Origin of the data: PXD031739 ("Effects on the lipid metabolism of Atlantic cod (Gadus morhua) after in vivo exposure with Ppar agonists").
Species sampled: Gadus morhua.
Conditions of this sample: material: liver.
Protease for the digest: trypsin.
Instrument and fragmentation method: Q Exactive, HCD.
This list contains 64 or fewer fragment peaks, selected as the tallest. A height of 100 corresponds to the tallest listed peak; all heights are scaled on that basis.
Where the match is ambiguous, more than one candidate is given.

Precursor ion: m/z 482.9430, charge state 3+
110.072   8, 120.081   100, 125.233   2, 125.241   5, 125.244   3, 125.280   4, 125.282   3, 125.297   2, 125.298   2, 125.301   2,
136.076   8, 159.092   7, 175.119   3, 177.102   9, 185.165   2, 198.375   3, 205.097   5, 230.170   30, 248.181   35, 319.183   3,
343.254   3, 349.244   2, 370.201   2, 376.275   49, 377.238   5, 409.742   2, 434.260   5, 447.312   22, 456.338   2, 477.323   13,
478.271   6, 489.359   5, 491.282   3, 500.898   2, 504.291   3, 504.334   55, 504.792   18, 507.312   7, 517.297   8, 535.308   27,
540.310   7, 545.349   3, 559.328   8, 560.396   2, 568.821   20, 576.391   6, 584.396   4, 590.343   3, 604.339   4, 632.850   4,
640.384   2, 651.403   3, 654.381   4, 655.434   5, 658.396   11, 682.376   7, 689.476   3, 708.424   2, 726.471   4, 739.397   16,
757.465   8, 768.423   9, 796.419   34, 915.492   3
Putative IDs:
1) [TMT6plex]-FGTFGGFGAK[TMT6plex] (99%)
Molecular formula: C64[13C]8H105N13[15N]2O16 | Matched intensity: 62% | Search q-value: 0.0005 | Protein's organism: Gadus morhua
Peak assignments:
120.081 → immonium F
177.102 → internal FG-CO
205.097 → internal FG
230.170 → whole tag
349.244 → a1
376.275 → y1
377.238 → b1
434.260 → b2
447.312 → y2
504.334 → y3
507.312 → a3
517.297 → b3-H2O
535.308 → b3
651.403 → y4
654.381 → a4
682.376 → b4
708.424 → y5
739.397 → b5
768.423 → a6
796.419 → b6